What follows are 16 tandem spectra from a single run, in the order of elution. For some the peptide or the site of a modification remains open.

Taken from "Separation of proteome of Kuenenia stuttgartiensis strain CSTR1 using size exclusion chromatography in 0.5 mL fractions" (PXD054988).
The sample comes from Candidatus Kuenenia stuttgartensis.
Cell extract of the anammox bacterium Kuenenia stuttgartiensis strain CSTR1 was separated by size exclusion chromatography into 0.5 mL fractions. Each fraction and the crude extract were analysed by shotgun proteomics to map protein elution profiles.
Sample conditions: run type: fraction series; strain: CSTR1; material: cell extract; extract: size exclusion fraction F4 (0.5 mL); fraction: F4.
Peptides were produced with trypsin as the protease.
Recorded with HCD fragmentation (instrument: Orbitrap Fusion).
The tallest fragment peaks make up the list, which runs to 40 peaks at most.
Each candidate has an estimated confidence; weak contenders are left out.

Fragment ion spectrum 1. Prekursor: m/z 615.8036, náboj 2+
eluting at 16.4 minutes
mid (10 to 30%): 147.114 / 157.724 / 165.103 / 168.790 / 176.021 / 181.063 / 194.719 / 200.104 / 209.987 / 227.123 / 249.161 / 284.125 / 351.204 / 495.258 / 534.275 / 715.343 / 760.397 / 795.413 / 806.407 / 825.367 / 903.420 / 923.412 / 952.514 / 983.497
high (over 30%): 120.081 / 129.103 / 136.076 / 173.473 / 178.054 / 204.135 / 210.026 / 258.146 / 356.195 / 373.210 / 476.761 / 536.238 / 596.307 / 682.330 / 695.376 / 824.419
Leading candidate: YDKEVTGSFGK
ID confidence: 99%
Also possible: none
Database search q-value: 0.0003 | Species: Kuenenia stuttgartiensis | Cleavage: one end was not made by the enzyme
Ions assigned: y1 +K = 147.114, y2 +G = 204.135, y3 +F = 351.204, y5 +GS = 495.258, y6 +T = 596.307, y7 +V = 695.376, y8 +E = 824.419, y9 +K = 952.514, y9++ = 476.761, y10++ +D = 534.275, b4 = 536.238, y1-H2O = 129.103, y8-H2O = 806.407, int(VTG) = 258.146, immonium F = 120.081, immonium Y = 136.076

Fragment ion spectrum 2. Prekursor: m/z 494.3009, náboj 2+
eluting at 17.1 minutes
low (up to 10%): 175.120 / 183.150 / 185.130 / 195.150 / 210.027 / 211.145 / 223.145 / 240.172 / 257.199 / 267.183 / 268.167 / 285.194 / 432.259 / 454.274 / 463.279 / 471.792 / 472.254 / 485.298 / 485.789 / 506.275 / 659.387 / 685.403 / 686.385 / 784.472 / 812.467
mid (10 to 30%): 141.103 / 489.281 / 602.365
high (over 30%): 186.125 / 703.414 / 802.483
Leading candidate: (+57.02)-KVTLGGSIR
ID confidence: 75%
Also possible: K(+57.02)VTLGGSIR [15%]
The doubt is over which residue is modified.
Ions assigned, assuming the first: y1 +R = 175.120, y4 +GSI = 432.259, y5 +G = 489.281, y6 +L = 602.365, y7 +T = 703.414, y8 +V = 802.483, b1 +(+57.02)-K = 186.125, b2 +V = 285.194, y5-NH3 = 472.254, y7-H2O = 685.403, y7-NH3 = 686.385, y8-H2O = 784.472, b2-H2O = 267.183, b2-NH3 = 268.167, a2 = 257.199, precursor-H2O++ = 485.298, precursor-NH3++ = 485.789

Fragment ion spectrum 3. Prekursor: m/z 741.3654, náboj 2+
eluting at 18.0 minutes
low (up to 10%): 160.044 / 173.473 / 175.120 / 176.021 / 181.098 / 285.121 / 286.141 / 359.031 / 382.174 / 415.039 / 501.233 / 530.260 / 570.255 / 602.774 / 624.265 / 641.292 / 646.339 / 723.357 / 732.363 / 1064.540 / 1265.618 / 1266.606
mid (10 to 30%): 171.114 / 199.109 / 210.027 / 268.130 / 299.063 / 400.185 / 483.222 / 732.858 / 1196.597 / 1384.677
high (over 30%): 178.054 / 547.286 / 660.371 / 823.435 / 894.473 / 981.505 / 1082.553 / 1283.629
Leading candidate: PTSNTSAYLPSSTR
ID confidence: 99%
Also possible: none
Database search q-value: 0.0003 | Species: Kuenenia stuttgartiensis | Cleavage: one end was not made by the enzyme
Ions assigned: y1 +R = 175.120, y5 = 547.286, y6 +L = 660.371, y7 +Y = 823.435, y8 +A = 894.473, y9 +S = 981.505, y10 +T = 1082.553, y11 +N = 1196.597, y12 +S = 1283.629, y13 +T = 1384.677, b2 +PT = 199.109, b3 +S = 286.141, b4 +N = 400.185, b5 +T = 501.233, y5-NH3 = 530.260, y10-H2O = 1064.540, y12-H2O = 1265.618, y12-NH3 = 1266.606, b2-H2O = 181.098, b3-H2O = 268.130, b4-H2O = 382.174, b5-H2O = 483.222, b6-H2O = 570.255, b7-H2O = 641.292, a2 = 171.114, precursor-H2O++ = 732.363, precursor-NH3++ = 732.858

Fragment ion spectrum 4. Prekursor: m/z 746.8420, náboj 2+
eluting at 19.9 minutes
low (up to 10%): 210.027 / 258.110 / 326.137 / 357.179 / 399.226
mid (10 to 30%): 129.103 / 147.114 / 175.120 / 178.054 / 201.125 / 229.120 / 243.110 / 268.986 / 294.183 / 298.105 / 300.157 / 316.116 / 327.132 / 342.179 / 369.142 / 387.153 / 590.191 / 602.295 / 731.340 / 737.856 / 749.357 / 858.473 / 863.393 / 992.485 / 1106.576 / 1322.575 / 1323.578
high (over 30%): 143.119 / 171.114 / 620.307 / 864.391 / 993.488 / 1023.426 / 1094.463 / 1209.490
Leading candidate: AVIDAC(+57.02)NEPNDFK
ID confidence: 99%
Also possible: none
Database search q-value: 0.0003 | Species: Kuenenia stuttgartiensis | Cleavage: one end was not made by the enzyme
Ions assigned: y1 +K = 147.114, y2 +F = 294.183, y5 +PND = 620.307, y6 +E = 749.357, y7 +N = 863.393, y8 +C(+57.02) = 1023.426, y9 +A = 1094.463, y10 +D = 1209.490, y11 +I = 1322.575, b2 +AV = 171.114, b4 +ID = 399.226, y1-H2O = 129.103, y5-H2O = 602.295, y6-H2O = 731.340, a2 = 143.119, int(ID-CO) = 201.125, int(ID) = 229.120, int(IDA) = 300.157, int(PND) = 327.132, y11 isotope = 1323.578

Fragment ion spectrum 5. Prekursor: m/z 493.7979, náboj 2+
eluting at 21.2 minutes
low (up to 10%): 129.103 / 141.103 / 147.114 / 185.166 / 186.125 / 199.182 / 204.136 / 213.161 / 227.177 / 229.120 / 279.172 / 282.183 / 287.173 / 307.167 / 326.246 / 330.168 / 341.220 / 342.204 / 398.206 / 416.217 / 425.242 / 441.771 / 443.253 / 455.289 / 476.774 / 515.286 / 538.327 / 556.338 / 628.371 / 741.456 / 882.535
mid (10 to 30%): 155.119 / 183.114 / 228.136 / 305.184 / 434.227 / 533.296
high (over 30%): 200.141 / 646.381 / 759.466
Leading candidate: NIILVETGK
ID confidence: 99%
Also possible: none
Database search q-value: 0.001 | Species: Kuenenia stuttgartiensis | Cleavage: one end was not made by the enzyme
Ions assigned: y1 +K = 147.114, y2 +G = 204.136, y3 +T = 305.184, y4 +E = 434.227, y5 +V = 533.296, y6 +L = 646.381, y7 +I = 759.466, b2 +NI = 228.136, b3 +I = 341.220, y1-H2O = 129.103, y2-H2O = 186.125, y3-H2O = 287.173, y4-H2O = 416.217, y5-H2O = 515.286, y6-H2O = 628.371, y7-H2O = 741.456, a2 = 200.141, int(LV-CO) = 185.166, int(II-CO) = 199.182, int(LV) = 213.161, int(II) = 227.177, int(VE) = 229.120, int(ILV) = 326.246, int(VET) = 330.168, int(LVE) = 342.204, int(LVET) = 443.253, int(ILVE) = 455.289

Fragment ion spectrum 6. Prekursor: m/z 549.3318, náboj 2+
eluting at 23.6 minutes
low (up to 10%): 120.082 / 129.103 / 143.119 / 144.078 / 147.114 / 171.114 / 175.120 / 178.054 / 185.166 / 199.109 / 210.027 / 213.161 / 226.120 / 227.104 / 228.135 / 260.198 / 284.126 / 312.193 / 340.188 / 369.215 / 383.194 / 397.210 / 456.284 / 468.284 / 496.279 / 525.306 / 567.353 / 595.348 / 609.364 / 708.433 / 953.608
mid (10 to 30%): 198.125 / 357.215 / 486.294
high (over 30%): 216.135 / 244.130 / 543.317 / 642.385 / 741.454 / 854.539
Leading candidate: (+57.02)-SVIVVGPELK
ID confidence: 75%
Also possible: none
Ions assigned: y1 +K = 147.114, y2 +L = 260.198, y4 +PE = 486.294, y5 +G = 543.317, y6 +V = 642.385, y7 +V = 741.454, y8 +I = 854.539, y9 +V = 953.608, b2 +(+57.02)-SV = 244.130, b3 +I = 357.215, b4 +V = 456.284, y1-H2O = 129.103, y4-H2O = 468.284, y5-H2O = 525.306, b2-H2O = 226.120, a2 = 216.135, int(VI-CO) = 185.166, int(PE-CO) = 199.109, int(VI) = 213.161, int(PE) = 227.104, int(GPE) = 284.126, int(PEL) = 340.188, int(VGPE) = 383.194, int(GPEL) = 397.210

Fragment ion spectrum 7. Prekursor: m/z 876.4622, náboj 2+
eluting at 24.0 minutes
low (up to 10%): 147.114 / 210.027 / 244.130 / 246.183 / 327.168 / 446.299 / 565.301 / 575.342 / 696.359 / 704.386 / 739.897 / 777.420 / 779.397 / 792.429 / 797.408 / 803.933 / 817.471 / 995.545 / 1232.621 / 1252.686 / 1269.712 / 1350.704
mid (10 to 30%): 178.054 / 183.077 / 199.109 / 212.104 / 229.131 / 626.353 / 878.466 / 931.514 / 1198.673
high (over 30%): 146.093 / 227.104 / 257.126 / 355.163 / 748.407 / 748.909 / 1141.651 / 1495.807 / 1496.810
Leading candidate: (+57.02)-AQPEQPINLEETVVK
ID confidence: 65%
Also possible: none
Ions assigned: y1 +K = 147.114, y2 +V = 246.183, y4 +TV = 446.299, y5 +E = 575.342, y6 +E = 704.386, y7 +L = 817.471, y8 +N = 931.514, y10 +PI = 1141.651, y11 +Q = 1269.712, y13 +PE = 1495.807, y13++ = 748.407, b2 +(+57.02)-AQ = 257.126, y11-NH3 = 1252.686, y11-H2O++ = 626.353, y13-NH3++ = 739.897, a2 = 229.131, int(PE-CO) = 199.109, int(PE) = 227.104, int(QPE) = 355.163, int(PEQPI) = 565.301, int(PINLEE) = 696.359, y13++ isotope = 748.909, y13 isotope = 1496.810

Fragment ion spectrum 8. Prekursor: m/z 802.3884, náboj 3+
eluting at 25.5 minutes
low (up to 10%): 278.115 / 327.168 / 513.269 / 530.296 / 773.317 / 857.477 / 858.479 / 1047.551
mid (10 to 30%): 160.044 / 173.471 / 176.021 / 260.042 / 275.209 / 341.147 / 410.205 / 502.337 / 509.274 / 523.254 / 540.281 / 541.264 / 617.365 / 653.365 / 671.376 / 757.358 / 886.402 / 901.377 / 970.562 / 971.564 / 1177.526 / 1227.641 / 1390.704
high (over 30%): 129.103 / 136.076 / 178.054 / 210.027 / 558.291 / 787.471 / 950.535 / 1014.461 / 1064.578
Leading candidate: IPENMTAEQYYNYGLDNIKK picked at isotope +1
ID confidence: 99%
Also possible: none
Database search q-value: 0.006 | Species: Kuenenia stuttgartiensis
Ions assigned: y2 +KK = 275.209, y4 +NI = 502.337, y5 +D = 617.365, y7 +GL = 787.471, y8 +Y = 950.535, y9 +N = 1064.578, y10 +Y = 1227.641, y11 +Y = 1390.704, b7 = 757.358, b8 +E = 886.402, b9 +Q = 1014.461, b10 +Y = 1177.526, y1-H2O = 129.103, y9-NH3 = 1047.551, int(YN) = 278.115, int(PEN) = 341.147, immonium Y = 136.076

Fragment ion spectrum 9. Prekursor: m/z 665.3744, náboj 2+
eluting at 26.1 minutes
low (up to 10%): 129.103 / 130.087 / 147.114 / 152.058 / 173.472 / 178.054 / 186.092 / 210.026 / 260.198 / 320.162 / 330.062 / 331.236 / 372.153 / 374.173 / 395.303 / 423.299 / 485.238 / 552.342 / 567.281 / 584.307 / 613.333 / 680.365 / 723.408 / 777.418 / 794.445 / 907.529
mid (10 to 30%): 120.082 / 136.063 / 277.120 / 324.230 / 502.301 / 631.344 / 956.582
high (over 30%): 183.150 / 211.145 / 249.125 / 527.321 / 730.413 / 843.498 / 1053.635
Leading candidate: FEPILVEGNAIK
ID confidence: 99%
Also possible: none
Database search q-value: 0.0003 | Species: Kuenenia stuttgartiensis | Cleavage: one end was not made by the enzyme
Ions assigned: y1 +K = 147.114, y2 +I = 260.198, y3 +A = 331.236, y5 +GN = 502.301, y6 +E = 631.344, y7 +V = 730.413, y8 +L = 843.498, y9 +I = 956.582, y10 +P = 1053.635, y10++ = 527.321, b2 +FE = 277.120, b3 +P = 374.173, y1-H2O = 129.103, y1-NH3 = 130.087, y6-H2O = 613.333, a2 = 249.125, int(PI-CO) = 183.150, int(PI) = 211.145, int(PIL) = 324.230, int(EGNA) = 372.153, int(PILV) = 423.299, int(PILVE) = 552.342, immonium F = 120.082

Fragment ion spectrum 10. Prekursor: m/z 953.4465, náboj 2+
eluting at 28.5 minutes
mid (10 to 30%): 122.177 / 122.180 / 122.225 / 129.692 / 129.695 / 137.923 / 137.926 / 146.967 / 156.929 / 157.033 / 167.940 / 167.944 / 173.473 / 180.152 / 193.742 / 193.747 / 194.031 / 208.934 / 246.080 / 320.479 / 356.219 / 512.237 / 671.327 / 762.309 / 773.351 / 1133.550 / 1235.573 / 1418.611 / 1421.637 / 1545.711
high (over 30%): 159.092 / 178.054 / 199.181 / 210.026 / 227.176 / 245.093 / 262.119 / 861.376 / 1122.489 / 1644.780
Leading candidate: LLEEGELPDHPADEVWG
ID confidence: 99%
Also possible: none
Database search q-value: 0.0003 | Cleavage: one end was not made by the enzyme
Ions assigned: y2 +WG = 262.119, y7 = 773.351, y10 +PDH = 1122.489, y11 +L = 1235.573, y13 +GE = 1421.637, b2 +LL = 227.176, b3 +E = 356.219, b6 +EGE = 671.327, b10 = 1133.550, b14 = 1545.711, b15 +V = 1644.780, a2 = 199.181, int(PADEV) = 512.237, immonium W = 159.092

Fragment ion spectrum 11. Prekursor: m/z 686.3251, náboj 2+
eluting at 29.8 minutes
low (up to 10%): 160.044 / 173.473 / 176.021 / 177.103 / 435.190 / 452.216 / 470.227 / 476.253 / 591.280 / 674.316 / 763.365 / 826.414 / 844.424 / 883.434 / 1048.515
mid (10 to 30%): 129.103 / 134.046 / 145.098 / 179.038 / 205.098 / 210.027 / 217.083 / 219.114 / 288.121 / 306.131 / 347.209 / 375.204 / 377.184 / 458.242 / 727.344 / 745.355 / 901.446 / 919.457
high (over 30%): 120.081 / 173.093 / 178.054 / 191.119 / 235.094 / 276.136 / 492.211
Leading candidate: AFGVEGTTVGFATD
ID confidence: 99%
Also possible: none
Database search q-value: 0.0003 | Cleavage: one end was not made by the enzyme
Ions assigned: y1 +D = 134.046, y2 +T = 235.094, y3 +A = 306.131, b2 +AF = 219.114, b3 +G = 276.136, b4 +V = 375.204, b8 = 763.365, b10 +VG = 919.457, y2-H2O = 217.083, y3-H2O = 288.121, y4-H2O = 435.190, y5-H2O = 492.211, y6-H2O = 591.280, b8-H2O = 745.355, b9-H2O = 844.424, b10-H2O = 901.446, b11-H2O = 1048.515, a2 = 191.119, a4 = 347.209, int(AT-CO) = 145.098, int(AT) = 173.093, int(FG-CO) = 177.103, int(FG) = 205.098, int(GFAT) = 377.184, immonium F = 120.081

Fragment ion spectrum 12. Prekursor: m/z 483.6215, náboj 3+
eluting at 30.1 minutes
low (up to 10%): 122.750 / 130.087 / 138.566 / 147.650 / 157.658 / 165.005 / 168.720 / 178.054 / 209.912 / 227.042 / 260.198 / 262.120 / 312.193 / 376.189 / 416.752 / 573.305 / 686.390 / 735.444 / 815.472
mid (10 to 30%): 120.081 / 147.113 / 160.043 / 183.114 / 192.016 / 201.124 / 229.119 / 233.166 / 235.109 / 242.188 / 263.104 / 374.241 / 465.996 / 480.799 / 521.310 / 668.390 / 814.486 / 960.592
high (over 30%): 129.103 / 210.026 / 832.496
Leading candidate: IDFIKPTIFNLK
ID confidence: 99%
Also possible: none
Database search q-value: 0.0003 | Cleavage: one end was not made by the enzyme
Ions assigned: y1 +K = 147.113, y2 +L = 260.198, y3 +N = 374.241, y4 +F = 521.310, y6 +TI = 735.444, y7 +P = 832.496, y7++ = 416.752, y8 +K = 960.592, y8++ = 480.799, y11++ +DFI = 668.390, b2 +ID = 229.119, b3 +F = 376.189, b7 = 815.472, y1-H2O = 129.103, y1-NH3 = 130.087, y2-H2O = 242.188, y7-H2O = 814.486, a2 = 201.124, int(DF-CO) = 235.109, int(FN) = 262.120, int(DF) = 263.104, int(PTI) = 312.193, int(PTIFN) = 573.305, int(PTIFNL) = 686.390, immonium F = 120.081

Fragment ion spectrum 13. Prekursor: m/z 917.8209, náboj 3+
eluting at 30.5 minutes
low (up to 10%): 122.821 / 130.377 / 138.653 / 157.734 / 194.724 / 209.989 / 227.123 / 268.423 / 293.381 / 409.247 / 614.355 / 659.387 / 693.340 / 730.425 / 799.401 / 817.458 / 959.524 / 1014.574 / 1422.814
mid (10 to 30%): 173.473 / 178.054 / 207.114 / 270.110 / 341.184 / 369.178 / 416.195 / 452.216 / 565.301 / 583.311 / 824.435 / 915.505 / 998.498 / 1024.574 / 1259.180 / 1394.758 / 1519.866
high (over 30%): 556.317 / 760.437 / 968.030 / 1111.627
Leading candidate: SFPGDVTLPGFNPPTIPVGGAATGTRPK
ID confidence: 90%
Also possible: none
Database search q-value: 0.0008 | Cleavage: one end was not made by the enzyme
Ions assigned: y6 = 659.387, y7 +A = 730.425, y10 +GGA = 915.505, y11 +V = 1014.574, y12 +P = 1111.627, y12++ = 556.317, y15 +PTI = 1422.814, y16 +P = 1519.866, y16++ = 760.437, y17++ +N = 817.458, y20++ +PGF = 968.030, y21++ +L = 1024.574, y26++ = 1259.180, y20-NH3++ = 959.524, b8-H2O = 799.401, a2 = 207.114, int(PGD) = 270.110, int(PGDV) = 369.178, int(PPTI) = 409.247, int(PGFN) = 416.195, int(PGDVTL) = 583.311

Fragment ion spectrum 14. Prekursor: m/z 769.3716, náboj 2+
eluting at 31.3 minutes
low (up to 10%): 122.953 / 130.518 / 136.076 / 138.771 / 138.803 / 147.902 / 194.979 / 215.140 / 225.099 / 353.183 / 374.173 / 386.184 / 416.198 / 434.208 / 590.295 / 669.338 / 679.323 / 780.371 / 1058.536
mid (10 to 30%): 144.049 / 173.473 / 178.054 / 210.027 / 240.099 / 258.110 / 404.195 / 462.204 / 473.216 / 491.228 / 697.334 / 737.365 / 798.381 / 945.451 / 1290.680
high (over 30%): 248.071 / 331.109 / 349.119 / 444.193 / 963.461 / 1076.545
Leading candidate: SC(+57.02)TIIPEFVSHTF
ID confidence: 99%
Also possible: none
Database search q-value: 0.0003 | Species: Kuenenia stuttgartiensis | Cleavage: one end was not made by the enzyme
Ions assigned: y3 +HTF = 404.195, y4 +S = 491.228, y5 +V = 590.295, y6 +F = 737.365, y8 +PE = 963.461, y9 +I = 1076.545, y11 +TI = 1290.680, b2 +SC(+57.02) = 248.071, b3 +T = 349.119, b4 +I = 462.204, y3-H2O = 386.184, y4-H2O = 473.216, y8-H2O = 945.451, y9-H2O = 1058.536, b3-H2O = 331.109, b4-H2O = 444.193, a4 = 434.208, int(TI) = 215.140, int(SH) = 225.099, int(PEF) = 374.173, int(PEFVSH) = 697.334

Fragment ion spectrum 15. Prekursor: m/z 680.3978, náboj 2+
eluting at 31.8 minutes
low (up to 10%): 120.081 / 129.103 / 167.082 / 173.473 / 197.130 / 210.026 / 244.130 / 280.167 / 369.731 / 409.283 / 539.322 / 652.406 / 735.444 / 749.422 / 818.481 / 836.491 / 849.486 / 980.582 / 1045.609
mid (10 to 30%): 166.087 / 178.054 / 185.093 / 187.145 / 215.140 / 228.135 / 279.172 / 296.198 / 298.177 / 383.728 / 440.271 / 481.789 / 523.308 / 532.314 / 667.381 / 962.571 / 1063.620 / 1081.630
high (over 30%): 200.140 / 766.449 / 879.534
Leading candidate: NLDKPVVITTLF
ID confidence: 99%
Also possible: none
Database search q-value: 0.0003 | Cleavage: one end was not made by the enzyme
Ions assigned: y1 +F = 166.087, y2 +L = 279.172, b2 +NL = 228.135, b6 = 667.381, b7 +V = 766.449, b7++ = 383.728, b8 +I = 879.534, b8++ = 440.271, b9 +T = 980.582, b10 +T = 1081.630, b7-NH3 = 749.422, b9-H2O = 962.571, b9-H2O++ = 481.789, b10-H2O = 1063.620, b10-H2O++ = 532.314, a2 = 200.140, int(IT-CO) = 187.145, int(PV) = 197.130, int(IT) = 215.140, int(DK) = 244.130, int(PVV) = 296.198, int(PVVI) = 409.283, immonium F = 120.081

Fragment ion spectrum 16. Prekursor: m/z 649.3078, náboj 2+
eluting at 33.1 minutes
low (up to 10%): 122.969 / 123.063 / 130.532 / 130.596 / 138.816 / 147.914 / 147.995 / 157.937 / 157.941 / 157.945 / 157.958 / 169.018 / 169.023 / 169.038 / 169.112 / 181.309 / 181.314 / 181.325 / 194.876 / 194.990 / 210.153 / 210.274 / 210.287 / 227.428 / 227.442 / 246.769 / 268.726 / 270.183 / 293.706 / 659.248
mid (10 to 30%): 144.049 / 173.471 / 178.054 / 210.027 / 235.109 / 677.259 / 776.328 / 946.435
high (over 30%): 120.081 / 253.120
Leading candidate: SDMSGGAAVLGVFS
ID confidence: 85%
Also possible: none
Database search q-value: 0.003 | Species: Kuenenia stuttgartiensis | Cleavage: one end was not made by the enzyme
Ions assigned: y2 +FS = 253.120, b8 = 677.259, b9 +V = 776.328, b11 +LG = 946.435, y2-H2O = 235.109, b8-H2O = 659.248, int(VLG) = 270.183, immonium F = 120.081